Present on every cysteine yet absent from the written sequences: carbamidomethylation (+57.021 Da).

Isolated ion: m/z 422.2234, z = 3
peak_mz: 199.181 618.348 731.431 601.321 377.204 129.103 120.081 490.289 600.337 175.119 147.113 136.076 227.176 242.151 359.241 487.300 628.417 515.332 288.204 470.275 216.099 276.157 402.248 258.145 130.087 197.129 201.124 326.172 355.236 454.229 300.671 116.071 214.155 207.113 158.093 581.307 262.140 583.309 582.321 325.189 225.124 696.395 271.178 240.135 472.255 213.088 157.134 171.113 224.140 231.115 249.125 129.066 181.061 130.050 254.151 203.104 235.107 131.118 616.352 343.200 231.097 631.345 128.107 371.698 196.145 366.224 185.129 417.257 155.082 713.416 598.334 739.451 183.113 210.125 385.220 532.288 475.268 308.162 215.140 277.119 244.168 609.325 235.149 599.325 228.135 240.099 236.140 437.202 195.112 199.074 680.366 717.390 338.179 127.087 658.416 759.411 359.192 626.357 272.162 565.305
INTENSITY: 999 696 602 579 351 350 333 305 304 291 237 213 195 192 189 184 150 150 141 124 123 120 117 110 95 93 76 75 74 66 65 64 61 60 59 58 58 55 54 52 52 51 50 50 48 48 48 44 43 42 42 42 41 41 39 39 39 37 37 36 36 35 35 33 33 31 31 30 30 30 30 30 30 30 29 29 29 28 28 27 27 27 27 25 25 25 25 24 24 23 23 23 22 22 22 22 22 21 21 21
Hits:
1. [+42.0106]-TKFETEQALR (about even, 60%)
2. TK[+42.0106]FETEQALR (less likely, 10%)
Peak labels for the leading candidate: [(120.081, "imm F"), (175.119, "y1"), (359.241, "y3"), (487.300, "y4"), (288.204, "y2"), (470.275, "y4-NH3"), (116.071, "a1"), (158.093, "y1-NH3"), (271.178, "y2-NH3"), (254.151, "b2-H2O"), (598.334, "y5-H2O"), (244.168, "a2"), (717.390, "y6"), (272.162, "b2")]

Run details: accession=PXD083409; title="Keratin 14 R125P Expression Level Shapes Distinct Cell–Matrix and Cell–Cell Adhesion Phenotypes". Material from Homo sapiens was analysed. Sample conditions: material: integrin adhesion complexes from keratinocytes; time: 72 h culture; extract: DTBP-crosslinked integrin adhesion complex isolation, in-gel trypsin digestion. Proteolysis: trypsin. The peptides were measured on Q Exactive HF.